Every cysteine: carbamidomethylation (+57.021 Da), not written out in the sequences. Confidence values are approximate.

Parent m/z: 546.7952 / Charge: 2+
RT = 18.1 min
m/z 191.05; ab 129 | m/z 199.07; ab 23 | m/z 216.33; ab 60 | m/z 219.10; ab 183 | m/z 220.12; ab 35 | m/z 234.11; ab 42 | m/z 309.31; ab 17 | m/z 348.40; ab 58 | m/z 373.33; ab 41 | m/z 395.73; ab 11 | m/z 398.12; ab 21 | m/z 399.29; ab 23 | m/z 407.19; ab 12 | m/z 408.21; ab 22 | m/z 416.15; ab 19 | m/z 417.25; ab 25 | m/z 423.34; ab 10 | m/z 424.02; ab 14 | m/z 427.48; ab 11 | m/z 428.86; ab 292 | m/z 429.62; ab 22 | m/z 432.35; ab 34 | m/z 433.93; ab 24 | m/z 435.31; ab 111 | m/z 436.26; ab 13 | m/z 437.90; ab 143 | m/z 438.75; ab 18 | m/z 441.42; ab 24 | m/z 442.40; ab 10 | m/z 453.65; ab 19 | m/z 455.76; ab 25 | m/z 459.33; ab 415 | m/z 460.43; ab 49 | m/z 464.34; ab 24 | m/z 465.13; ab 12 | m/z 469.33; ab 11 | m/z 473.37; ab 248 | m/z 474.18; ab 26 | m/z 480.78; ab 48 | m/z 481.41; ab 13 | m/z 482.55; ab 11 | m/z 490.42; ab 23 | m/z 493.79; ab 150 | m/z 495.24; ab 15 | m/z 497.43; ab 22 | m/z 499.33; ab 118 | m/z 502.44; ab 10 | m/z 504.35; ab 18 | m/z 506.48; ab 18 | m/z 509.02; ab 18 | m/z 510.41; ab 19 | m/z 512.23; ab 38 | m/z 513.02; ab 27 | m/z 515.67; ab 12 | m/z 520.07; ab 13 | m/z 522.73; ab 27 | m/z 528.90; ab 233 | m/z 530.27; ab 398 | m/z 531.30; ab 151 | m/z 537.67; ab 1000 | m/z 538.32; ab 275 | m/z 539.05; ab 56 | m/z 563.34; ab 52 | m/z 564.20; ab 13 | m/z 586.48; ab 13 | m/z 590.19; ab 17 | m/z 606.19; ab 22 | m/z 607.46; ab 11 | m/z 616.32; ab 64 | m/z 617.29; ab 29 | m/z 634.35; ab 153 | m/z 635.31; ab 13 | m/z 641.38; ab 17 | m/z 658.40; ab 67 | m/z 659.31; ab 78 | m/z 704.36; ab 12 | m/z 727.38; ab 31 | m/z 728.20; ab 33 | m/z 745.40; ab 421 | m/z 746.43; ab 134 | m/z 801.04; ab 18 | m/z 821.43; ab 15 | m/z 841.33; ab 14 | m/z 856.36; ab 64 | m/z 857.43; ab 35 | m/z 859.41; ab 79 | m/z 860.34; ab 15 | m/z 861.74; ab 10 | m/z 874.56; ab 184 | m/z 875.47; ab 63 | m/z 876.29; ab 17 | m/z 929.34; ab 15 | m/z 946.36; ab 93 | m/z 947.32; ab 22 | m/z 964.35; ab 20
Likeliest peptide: FAESKAPQSK
Confidence in the match: 0.99
PTMs: none
Formula: C48H77N13O16
Calculated mass: 1091.5611 Da
Mass error: +13.5 ppm
Backbone bonds with an ion: 8 of 9
Measured neutral mass: 1091.576 Da
Order not shown by the fragments: P7-Q8
Fragment ions:
  234.11 y2+ +SK
  459.33 y4+ +PQ
  530.27 y5+ +A
  658.40 y6+ +K
  745.40 y7+ +S
  373.33 y7++
  874.56 y8+ +E
  437.90 y8++
  473.37 y9++ +A
  219.10 b2+ +FA
  435.31 b4+ +ES
  563.34 b5+ +K
  634.35 b6+ +A
  859.41 b8+ +PQ
  946.36 b9+ +S
  512.23 y5-H2O+
  727.38 y7-H2O+
  856.36 y8-H2O+
  428.86 y8-H2O++
  417.25 b4-H2O+
  616.32 b6-H2O+
  191.05 a2+
  537.67 precursor-H2O++
  436.26 b4+ 13C
  460.43 y4+ 13C
  531.30 y5+ 13C
  564.20 b5+ 13C
  635.31 b6+ 13C
  746.43 y7+ 13C
  860.34 b8+ 13C
  875.47 y8+ 13C
  947.32 b9+ 13C

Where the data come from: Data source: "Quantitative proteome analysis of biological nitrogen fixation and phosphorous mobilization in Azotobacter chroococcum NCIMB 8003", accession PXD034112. Conditions of this sample: organism: Azotobacter chroococcum; strain: NCIMB 8003; material: cells. The protease used was trypsin. Instrument used: Orbitrap Fusion. Fragmentation used: CID. Fragments were measured at unit resolution, so match them within 0.5 m/z.